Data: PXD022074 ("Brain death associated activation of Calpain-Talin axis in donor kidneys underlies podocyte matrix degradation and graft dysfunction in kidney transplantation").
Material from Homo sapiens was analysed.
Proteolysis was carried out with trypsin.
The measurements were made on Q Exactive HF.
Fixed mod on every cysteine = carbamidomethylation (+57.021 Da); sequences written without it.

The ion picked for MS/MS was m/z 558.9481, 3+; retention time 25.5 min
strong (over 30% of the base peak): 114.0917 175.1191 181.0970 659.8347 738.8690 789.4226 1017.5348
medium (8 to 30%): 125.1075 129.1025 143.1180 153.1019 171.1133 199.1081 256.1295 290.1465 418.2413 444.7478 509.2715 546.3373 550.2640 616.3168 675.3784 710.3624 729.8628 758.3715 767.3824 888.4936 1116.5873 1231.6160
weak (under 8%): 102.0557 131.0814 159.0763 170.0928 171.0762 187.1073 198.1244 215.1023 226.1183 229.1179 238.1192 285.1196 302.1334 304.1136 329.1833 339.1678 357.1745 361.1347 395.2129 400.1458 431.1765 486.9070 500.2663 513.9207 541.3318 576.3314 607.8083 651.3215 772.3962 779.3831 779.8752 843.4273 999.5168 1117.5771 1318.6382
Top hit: (ac)-VGGTSDVEVNEKKDR
Estimated probability: 0.85
Matched intensity: 83%
Backbone bonds with an ion: 13 of 14
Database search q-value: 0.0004
Source protein: 60 kDa heat shock protein, mitochondrial (HSPD1, P10809)
Neutral mass: 1673.822 Da
Marked peaks: Imm-E at 102.0557, a1 at 114.0917, int GT-CO at 131.0814, int GT at 159.0763, a2 at 171.1133, y1 at 175.1191, b2-H2O at 181.0970, int DV-CO at 187.1073, b2 at 199.1081, int DV at 215.1023, int VE at 229.1179, b3-H2O at 238.1192, b3 at 256.1295, y2 at 290.1465, int SDV at 302.1334, int TSD at 304.1136, y5-H2O++ at 329.1833, b4-H2O at 339.1678, b4 at 357.1745, int GTSD at 361.1347, y6++ at 395.2129, y3 at 418.2413, int SDVE at 431.1765, y7++ at 444.7478, y8-H2O++ at 500.2663, y8++ at 509.2715, y4 at 546.3373, y10-NH3++ at 607.8083, y10++ at 616.3168, y11-NH3++ at 651.3215, y11++ at 659.8347, y5 at 675.3784, y12++ at 710.3624, y13-H2O++ at 729.8628, y13++ at 738.8690, y14-H2O++ at 758.3715, y14++ at 767.3824, y6-NH3 at 772.3962, y6 at 789.4226, y7 at 888.4936, y8-H2O at 999.5168, y8 at 1017.5348, y10 at 1231.6160